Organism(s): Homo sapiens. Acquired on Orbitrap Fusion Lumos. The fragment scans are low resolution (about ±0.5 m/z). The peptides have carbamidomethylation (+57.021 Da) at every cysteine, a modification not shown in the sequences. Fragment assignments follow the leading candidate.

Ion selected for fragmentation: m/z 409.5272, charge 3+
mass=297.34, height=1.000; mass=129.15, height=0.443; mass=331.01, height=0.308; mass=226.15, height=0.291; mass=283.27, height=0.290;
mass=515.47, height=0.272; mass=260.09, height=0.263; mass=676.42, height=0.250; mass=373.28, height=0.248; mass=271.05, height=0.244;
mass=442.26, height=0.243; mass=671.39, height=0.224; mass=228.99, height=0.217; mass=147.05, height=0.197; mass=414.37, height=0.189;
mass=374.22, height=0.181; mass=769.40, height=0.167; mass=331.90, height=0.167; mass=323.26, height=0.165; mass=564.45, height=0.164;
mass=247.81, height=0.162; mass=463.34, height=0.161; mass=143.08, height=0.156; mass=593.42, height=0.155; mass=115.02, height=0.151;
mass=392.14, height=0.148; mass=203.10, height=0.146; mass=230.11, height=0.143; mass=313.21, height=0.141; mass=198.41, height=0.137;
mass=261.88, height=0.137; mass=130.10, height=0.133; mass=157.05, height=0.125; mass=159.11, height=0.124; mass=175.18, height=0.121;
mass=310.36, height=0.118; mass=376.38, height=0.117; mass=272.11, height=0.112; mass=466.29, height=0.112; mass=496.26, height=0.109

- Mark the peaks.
  147.05: y1+ +K | 373.28: y3+ +PE | 769.40: y6+ +TKS(ph) | 463.34: y8++ +GV | 564.45: y10++ +SD | 129.15: y1-H2O+ | 442.26: y4-H3PO4+ | 671.39: y6-H3PO4+ | 414.37: y8-H3PO4++ | 515.47: y10-H3PO4++ | 159.11: a2+

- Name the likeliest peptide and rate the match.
  VSDGVTKS(ph)PEK
Match confidence: strong, 90%
Lower-ranked matches: VSDGVT(ph)KSPEK (very weak, 5%)
The peaks do not settle the modification site.

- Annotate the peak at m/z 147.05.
  You are looking at y1+ at m/z 147.05, which corresponds to the last residue (K), charge 1+.

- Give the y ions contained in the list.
  y1, y3, y6, y8 and y10.